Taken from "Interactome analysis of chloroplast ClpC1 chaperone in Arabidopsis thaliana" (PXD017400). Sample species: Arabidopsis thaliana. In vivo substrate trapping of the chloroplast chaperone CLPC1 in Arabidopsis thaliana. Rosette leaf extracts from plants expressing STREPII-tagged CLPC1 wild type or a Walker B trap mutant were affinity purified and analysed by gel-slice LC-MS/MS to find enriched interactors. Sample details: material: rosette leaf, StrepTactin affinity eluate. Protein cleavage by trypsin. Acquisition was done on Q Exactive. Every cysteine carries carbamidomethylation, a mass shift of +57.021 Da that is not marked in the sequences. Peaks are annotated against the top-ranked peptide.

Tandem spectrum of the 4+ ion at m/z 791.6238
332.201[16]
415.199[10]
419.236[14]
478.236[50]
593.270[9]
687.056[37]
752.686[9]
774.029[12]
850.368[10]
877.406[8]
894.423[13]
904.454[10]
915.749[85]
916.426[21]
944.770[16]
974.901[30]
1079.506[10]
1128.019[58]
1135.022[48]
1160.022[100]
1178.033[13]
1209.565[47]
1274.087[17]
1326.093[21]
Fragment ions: 478.236 -> y4, 593.270 -> y5, 877.406 -> y7, 974.901 -> y17^2, 1160.022 -> y21^2, 1209.565 -> y22^2, 1274.087 -> y23^2, 915.749 -> y25^3, 944.770 -> y26^3, 332.201 -> b3, 419.236 -> b4, 1079.506 -> y19-NH3^2, 1135.022 -> b22-H2O^2
Best hit: FALSPTEVGSLISM[Oxidation]GSKDSSEFFHDPSM[Oxidation]K (90%)
Modifications: oxidation on M14 and oxidation on M28; Calculated monoisotopic mass: 3162.4526 Da; Precursor error: +4.3 ppm; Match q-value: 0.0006; Order not shown by the fragments: F1-L3, P5-T6, G9-I12, S13-F22, F23-H24, P26-K29